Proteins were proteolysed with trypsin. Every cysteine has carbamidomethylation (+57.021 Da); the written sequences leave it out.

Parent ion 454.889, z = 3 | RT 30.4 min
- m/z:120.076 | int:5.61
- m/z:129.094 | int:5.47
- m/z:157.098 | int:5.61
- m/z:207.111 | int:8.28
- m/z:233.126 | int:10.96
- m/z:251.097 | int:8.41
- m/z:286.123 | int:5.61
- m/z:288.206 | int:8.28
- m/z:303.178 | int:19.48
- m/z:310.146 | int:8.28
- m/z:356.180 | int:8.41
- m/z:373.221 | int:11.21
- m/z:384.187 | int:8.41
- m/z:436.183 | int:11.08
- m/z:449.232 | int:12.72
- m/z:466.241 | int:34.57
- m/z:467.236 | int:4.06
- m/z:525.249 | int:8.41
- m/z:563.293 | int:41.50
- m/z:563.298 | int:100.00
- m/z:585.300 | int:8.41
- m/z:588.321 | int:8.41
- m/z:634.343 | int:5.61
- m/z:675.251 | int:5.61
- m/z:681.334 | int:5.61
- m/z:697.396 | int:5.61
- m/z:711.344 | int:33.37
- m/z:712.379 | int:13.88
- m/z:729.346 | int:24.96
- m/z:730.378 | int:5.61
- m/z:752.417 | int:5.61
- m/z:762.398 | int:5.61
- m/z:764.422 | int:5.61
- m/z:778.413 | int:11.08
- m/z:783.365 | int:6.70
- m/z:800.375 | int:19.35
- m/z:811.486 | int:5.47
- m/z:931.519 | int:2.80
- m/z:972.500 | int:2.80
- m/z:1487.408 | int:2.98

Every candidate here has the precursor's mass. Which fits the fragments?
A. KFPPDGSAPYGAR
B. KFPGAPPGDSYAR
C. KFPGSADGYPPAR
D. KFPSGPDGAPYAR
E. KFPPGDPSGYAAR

Candidate A, KFPPDGSAPYGAR. b and y ions matched to peaks: 10 for A, 3 for B, 3 for C, 3 for D and 1 for E.

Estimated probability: 0.99
Annotation: y3 = 303.18, b7-18^2+ = 356.18, b3 = 373.22, b9^2+ = 449.23, y4 = 466.24, y5 = 563.29, b5 = 585.30, y6 = 634.34, b7-18 = 711.34, b7 = 729.35, y8 = 778.41, b8-17 = 783.37, b8 = 800.38